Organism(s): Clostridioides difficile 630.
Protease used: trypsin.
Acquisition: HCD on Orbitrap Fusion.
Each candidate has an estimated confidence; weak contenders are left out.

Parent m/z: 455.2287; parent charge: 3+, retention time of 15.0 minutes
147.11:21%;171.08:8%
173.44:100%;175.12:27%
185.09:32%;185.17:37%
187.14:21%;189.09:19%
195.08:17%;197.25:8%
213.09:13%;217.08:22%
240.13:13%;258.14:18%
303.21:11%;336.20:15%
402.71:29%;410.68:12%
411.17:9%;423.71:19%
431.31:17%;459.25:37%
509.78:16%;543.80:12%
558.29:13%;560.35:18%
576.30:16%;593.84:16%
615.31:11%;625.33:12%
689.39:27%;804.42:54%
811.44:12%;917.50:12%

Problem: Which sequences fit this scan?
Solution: ETDTLDEEKKR - high

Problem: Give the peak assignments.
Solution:
* 175.12 = y1+
* 213.09 = b2-H2O+
* 303.21 = y2+
* 336.20 = y5-H2O++
* 402.71 = y6++
* 431.31 = y3+
* 459.25 = y7++
* 509.78 = y8++
* 558.29 = y9-H2O++
* 560.35 = y4+
* 689.39 = y5+
* 804.42 = y6+
* 917.50 = y7+

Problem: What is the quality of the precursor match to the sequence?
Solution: Calculation gives m/z 455.2282, hence an error of +1.2 ppm.